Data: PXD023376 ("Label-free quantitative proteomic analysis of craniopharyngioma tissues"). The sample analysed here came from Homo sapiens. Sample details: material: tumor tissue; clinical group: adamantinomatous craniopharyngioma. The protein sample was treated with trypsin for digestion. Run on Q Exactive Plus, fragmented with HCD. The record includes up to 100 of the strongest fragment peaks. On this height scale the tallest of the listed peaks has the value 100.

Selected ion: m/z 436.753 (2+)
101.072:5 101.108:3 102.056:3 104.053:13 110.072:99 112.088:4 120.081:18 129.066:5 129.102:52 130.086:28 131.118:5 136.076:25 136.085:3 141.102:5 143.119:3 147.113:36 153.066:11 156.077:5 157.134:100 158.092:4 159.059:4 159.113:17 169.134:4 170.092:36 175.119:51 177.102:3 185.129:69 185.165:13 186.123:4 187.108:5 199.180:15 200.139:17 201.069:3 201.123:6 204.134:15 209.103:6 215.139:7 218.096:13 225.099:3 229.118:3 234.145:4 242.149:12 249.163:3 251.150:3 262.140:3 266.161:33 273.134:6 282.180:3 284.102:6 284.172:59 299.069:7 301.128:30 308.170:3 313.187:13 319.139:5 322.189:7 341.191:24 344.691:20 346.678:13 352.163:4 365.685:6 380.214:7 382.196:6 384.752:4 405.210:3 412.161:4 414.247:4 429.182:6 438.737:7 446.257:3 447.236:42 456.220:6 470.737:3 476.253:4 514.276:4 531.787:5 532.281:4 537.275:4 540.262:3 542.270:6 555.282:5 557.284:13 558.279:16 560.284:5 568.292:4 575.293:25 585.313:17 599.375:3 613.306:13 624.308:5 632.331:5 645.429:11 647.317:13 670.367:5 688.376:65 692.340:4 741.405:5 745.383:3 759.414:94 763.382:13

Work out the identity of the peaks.
147.113 (y1 +K), 284.172 (y2 +H), 447.236 (y3 +Y), 575.293 (y4 +Q), 688.376 (y5 +L), 344.691 (y5++), 759.414 (y6 +A), 380.214 (y6++), 185.129 (b2 +IA), 129.102 (y1-H2O), 130.086 (y1-NH3), 266.161 (y2-H2O), 557.284 (y4-H2O), 157.134 (a2), 242.149 (internal LQ), 273.134 (internal YH-CO), 301.128 (internal YH), 313.187 (internal ALQ), 476.253 (internal ALQY), 542.270 (internal LQYH), 101.072 (Q immonium), 101.108 (K immonium), 110.072 (H immonium), 136.076 (Y immonium)

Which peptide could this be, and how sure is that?
1) IALQYHK | 99%

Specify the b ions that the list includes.
b2.

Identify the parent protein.
Trans-3-hydroxy-L-proline dehydratase (L3HYPDH, Q96EM0), residues 281 to 287.